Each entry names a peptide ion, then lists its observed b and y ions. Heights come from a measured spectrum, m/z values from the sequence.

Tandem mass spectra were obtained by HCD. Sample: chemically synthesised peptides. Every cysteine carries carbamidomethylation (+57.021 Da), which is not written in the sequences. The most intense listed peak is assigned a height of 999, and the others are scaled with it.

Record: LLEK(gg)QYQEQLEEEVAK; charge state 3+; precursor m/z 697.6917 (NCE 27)
147.113: 220 "y1"
218.150: 340 "y2"
227.175: 909 "b2"
317.218: 220 "y3"
352.677: 10 "y6^2"
356.218: 150 "b3"
363.711: 20 "b5^2"
409.219: 40 "y7^2"
445.243: 60 "b6^2"
446.261: 210 "y4"
473.248: 30 "y8^2"
509.272: 60 "b7^2"
537.769: 30 "y9^2"
573.793: 120 "b8^2"
575.304: 420 "y5"
598.356: 120 "b4"
601.799: 30 "y10^2"
637.822: 70 "b9^2"
683.330: 50 "y11^2"
694.364: 20 "b10^2"
704.346: 999 "y6"
726.414: 250 "b5"
747.360: 30 "y12^2"
817.430: 889 "y7"
823.407: 20 "b12^2"
868.429: 240 "y13^2"
889.478: 210 "b6"
932.950: 350 "y14^2"
945.489: 430 "y8"
972.981: 20 "b15^2"
989.492: 140 "y15^2"
1017.536: 100 "b7"
1074.531: 529 "y9"
1146.579: 80 "b8"
1202.590: 130 "y10"
1274.638: 40 "b9"
1365.653: 150 "y11"
1493.712: 70 "y12"

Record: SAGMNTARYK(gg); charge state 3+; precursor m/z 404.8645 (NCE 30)
131.081: 999 "y1^2"
159.076: 330 "b2"
216.098: 160 "b3"
261.156: 60 "y1"
347.138: 10 "b4"
376.706: 50 "y5^2"
424.219: 50 "y2"
433.728: 20 "y6^2"
499.248: 30 "y7^2"
580.320: 80 "y3"
651.357: 240 "y4"
752.405: 320 "y5"
866.448: 330 "y6"
997.488: 10 "y7"

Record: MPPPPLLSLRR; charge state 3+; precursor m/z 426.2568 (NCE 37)
175.119: 280 "y1"
229.101: 30 "b2"
322.714: 20 "y5^2"
326.153: 30 "b3"
379.256: 40 "y6^2"
427.782: 679 "y7^2"
476.309: 999 "y8^2"
524.835: 340 "y9^2"
531.336: 50 "y4"
573.361: 20 "y10^2"
644.420: 60 "y5"
757.504: 40 "y6"
854.557: 190 "y7"
951.610: 80 "y8"

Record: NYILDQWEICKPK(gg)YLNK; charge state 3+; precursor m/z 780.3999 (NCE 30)
147.113: 210 "y1"
261.156: 360 "y2"
278.114: 799 "b2"
374.240: 120 "y3"
391.198: 589 "b3"
537.303: 100 "y4"
582.813: 60 "y8^2"
703.877: 80 "y10^2"
796.916: 290 "y11^2"
860.946: 190 "y12^2"
876.494: 500 "y6"
918.459: 589 "y13^2"
975.001: 999 "y14^2"
1004.589: 130 "y7"
1031.543: 639 "y15^2"
1113.075: 70 "y16^2"
1164.619: 280 "y8"
1277.703: 120 "y9"
1406.746: 140 "y10"
1592.825: 60 "y11"

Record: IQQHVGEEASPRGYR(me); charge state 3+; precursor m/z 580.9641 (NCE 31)
189.135: 40 "y1"
242.150: 240 "b2"
331.690: 10 "y5^2"
352.198: 10 "y2"
370.208: 80 "b3"
409.219: 10 "y3"
410.725: 200 "y7^2"
475.246: 110 "y8^2"
507.267: 80 "b4"
539.767: 40 "y9^2"
540.259: 20 "b10^2"
568.278: 999 "y10^2"
606.336: 70 "b5"
617.812: 719 "y11^2"
686.342: 939 "y12^2"
750.371: 949 "y13^2"
792.400: 10 "b7"
921.442: 20 "b8"

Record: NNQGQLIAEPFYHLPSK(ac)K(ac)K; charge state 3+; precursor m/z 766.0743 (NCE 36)
147.113: 70 "y1"
229.093: 180 "b2"
244.166: 20 "y3^2"
317.218: 220 "y2"
357.152: 90 "b3"
414.173: 20 "b4"
461.279: 40 "y7^2"
487.324: 80 "y3"
574.356: 70 "y4"
616.345: 20 "y9^2"
664.872: 290 "y10^2"
671.409: 999 "y5"
729.393: 20 "y11^2"
764.912: 60 "y12^2"
784.493: 280 "y6"
821.454: 50 "y13^2"
877.996: 20 "y14^2"
921.552: 180 "y7"
1084.615: 110 "y8"
1231.683: 30 "y9"
1328.736: 220 "y10"
1528.816: 70 "y12"

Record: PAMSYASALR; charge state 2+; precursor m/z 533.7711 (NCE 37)
169.097: 999 "b2"
175.119: 320 "y1"
288.203: 20 "y2"
300.138: 100 "b3"
359.240: 30 "y3"
446.272: 140 "y4"
517.309: 320 "y5"
680.373: 350 "y6"
767.405: 899 "y7"
898.445: 939 "y8"
969.482: 819 "y9"

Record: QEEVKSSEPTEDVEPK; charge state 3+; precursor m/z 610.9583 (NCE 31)
147.113: 150 "y1"
187.108: 20 "y3^2"
244.166: 999 "y2"
258.108: 70 "b2"
373.208: 60 "y3"
387.151: 40 "b3"
409.201: 10 "y7^2"
457.727: 509 "y8^2"
459.214: 20 "b8^2"
472.277: 150 "y4"
486.219: 20 "b4"
587.304: 190 "y5"
673.328: 50 "y12^2"
680.299: 20 "b12^2"
701.346: 20 "b6"
716.346: 230 "y6"
722.862: 40 "y13^2"
787.383: 50 "y14^2"
788.378: 30 "b7"
817.394: 240 "y7"
914.447: 400 "y8"
917.421: 30 "b8"
1130.521: 20 "y10"
1217.553: 40 "y11"

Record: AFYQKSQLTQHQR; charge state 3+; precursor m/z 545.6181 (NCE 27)
175.119: 20 "y1"
219.113: 150 "b2"
220.622: 20 "y3^2"
303.178: 40 "y2"
335.175: 40 "y5^2"
382.176: 20 "b3"
391.717: 20 "y6^2"
427.214: 10 "b7^2"
440.236: 90 "y3"
499.262: 80 "y8^2"
510.235: 10 "b4"
534.280: 30 "b9^2"
563.310: 200 "y9^2"
568.295: 100 "y4"
627.339: 200 "y10^2"
666.838: 10 "b11^2"
669.343: 120 "y5"
708.871: 999 "y11^2"
730.868: 10 "b12^2"
782.405: 120 "y12^2"
853.420: 30 "b7"
910.485: 20 "y7"
966.504: 20 "b8"
997.517: 40 "y8"
1125.612: 20 "y9"

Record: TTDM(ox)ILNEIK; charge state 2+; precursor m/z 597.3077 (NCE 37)
147.113: 679 "y1"
203.103: 420 "b2"
260.197: 669 "y2"
318.130: 320 "b3"
389.239: 210 "y3"
438.747: 50 "y7^2"
465.165: 230 "b4"
503.282: 669 "y4"
578.249: 60 "b5"
616.366: 999 "y5"
691.333: 20 "b6"
729.451: 629 "y6"
876.486: 180 "y7"
934.419: 20 "b8"
991.513: 300 "y8"
1092.561: 30 "y9"

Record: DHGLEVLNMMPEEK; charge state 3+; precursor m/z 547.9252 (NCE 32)
147.113: 110 "y1"
251.629: 60 "y4^2"
253.093: 130 "b2"
276.155: 190 "y2"
310.115: 80 "b3"
382.701: 20 "b7^2"
405.198: 50 "y3"
423.199: 110 "b4"
439.722: 10 "b8^2"
502.251: 999 "y4"
505.242: 20 "b9^2"
552.241: 470 "b5"
633.291: 380 "y5"
651.310: 769 "b6"
991.459: 20 "y8"
1009.477: 70 "b9"

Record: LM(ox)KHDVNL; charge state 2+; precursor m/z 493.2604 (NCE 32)
132.102: 708 "y1"
246.145: 999 "y2"
261.127: 509 "b2"
321.157: 472 "b5^2"
345.213: 73 "y3"
370.692: 509 "b6^2"
389.222: 109 "b3"
427.713: 490 "b7^2"
436.718: 781 "y7^2"
597.299: 327 "y5"
641.308: 981 "b5"
725.394: 708 "y6"
740.376: 890 "b6"
854.419: 345 "b7"
872.429: 418 "y7"